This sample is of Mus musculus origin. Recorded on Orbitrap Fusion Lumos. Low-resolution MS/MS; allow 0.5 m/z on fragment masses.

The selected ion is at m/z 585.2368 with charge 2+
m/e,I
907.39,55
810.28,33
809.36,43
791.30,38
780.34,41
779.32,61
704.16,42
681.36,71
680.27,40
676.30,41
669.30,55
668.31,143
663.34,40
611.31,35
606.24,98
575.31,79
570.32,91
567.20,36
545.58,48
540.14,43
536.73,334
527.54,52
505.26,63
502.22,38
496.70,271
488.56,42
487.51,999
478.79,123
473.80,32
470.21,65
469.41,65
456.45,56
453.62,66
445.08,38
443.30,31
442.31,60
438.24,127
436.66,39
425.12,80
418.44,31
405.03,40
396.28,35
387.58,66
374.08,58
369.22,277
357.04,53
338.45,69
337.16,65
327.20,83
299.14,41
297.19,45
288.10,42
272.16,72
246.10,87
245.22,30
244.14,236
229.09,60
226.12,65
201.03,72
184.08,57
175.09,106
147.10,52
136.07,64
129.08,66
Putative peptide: MNQQGADT[Phospho]PK, probability 99%
Matched intensity: 31%; Cleavages seen: 8 of 9; From protein: SEC14-like protein 2 (Sec14l2, Q99J08); Protein positions: 394-403; Protein's organism: Mus musculus; Precursor neutral mass: 1168.459 Da; Residues the ladder does not order: M1-N2
Peak identities: 147.10 [y_1] | 244.14 [y_2] | 425.12 [y_3] | 540.14 [y_4] | 611.31 [y_5] | 668.31 [y_6] | 246.10 [b_2] | 374.08 [b_3] | 502.22 [b_4] | 129.08 [y_1-H2O] | 226.12 [y_2-H2O] | 327.20 [y_3-H3PO4] | 442.31 [y_4-H3PO4] | 570.32 [y_6-H3PO4] | 779.32 [y_7-NH3] | 907.39 [y_8-NH3] | 229.09 [b_2-NH3] | 357.04 [b_3-NH3] | 536.73 [parent-H3PO4 2+] | 669.30 [y_6 iso1]